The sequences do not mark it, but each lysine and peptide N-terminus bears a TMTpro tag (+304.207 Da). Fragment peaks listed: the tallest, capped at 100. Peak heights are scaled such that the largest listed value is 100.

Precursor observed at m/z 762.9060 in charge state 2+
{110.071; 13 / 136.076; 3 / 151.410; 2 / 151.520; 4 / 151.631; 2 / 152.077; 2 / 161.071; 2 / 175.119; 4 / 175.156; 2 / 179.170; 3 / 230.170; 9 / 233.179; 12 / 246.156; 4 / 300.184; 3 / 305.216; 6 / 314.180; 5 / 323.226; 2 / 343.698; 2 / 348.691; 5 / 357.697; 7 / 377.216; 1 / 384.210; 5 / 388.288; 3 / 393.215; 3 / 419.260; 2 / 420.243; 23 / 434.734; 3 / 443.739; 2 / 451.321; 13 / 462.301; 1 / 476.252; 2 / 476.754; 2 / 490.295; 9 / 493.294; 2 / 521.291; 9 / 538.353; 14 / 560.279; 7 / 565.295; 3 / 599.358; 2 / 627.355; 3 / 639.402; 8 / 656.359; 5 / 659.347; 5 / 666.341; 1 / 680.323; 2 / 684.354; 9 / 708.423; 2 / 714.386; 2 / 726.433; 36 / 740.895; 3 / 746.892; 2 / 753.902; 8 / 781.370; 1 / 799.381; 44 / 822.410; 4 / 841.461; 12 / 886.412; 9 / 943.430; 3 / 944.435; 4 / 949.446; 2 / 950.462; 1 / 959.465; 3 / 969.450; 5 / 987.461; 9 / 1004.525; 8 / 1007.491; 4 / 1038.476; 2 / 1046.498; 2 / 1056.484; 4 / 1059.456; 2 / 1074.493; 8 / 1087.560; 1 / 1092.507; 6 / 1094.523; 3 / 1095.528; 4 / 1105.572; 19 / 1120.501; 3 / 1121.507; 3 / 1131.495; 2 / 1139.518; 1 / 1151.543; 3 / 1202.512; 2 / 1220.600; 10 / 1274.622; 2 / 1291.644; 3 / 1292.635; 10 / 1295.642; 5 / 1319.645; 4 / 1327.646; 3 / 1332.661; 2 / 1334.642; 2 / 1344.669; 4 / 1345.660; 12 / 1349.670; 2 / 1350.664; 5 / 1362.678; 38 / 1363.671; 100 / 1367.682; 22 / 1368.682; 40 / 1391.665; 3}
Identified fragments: immonium Y (136.076), cleaved tag (305.216), b1 (420.243), y1 (451.321), a2 (493.294), b2 (521.291), y2 (538.353), y3 (639.402), a3 (656.359), b3-H2O (666.341), b3 (684.354), y4-H2O (708.423), y4 (726.433), precursor-H2O 2+ (753.902), b4-H2O (781.370), b4 (799.381), y5 (841.461), b5 (886.412), a6 (959.465), b6-H2O (969.450), b6 (987.461), y6 (1004.525), a7 (1046.498), b7-H2O (1056.484), b7 (1074.493), y7-H2O (1087.560), y7 (1105.572)
Sequence: DTYDSTSK
Chance of being right: 0.99
Molecular formula: C53[13C]14H107N11[15N]4O24
Calculated mass: 1523.7964 Da
Precursor mass error: +0.7 ppm
Bond coverage: 7 of 7
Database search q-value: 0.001
Source protein: Phosphatidylinositol polyphosphate 5-phosphatase type IV (Inpp5e, Q9JII1)
Taxon: Mus musculus
Neutral mass: 1523.797 Da

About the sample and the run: The analysed material came from Mus musculus. Experimental condition: extract: streptavidin-enriched biotinylated proteins; fraction: fraction 3. The protease used was trypsin. Fragmentation type: HCD.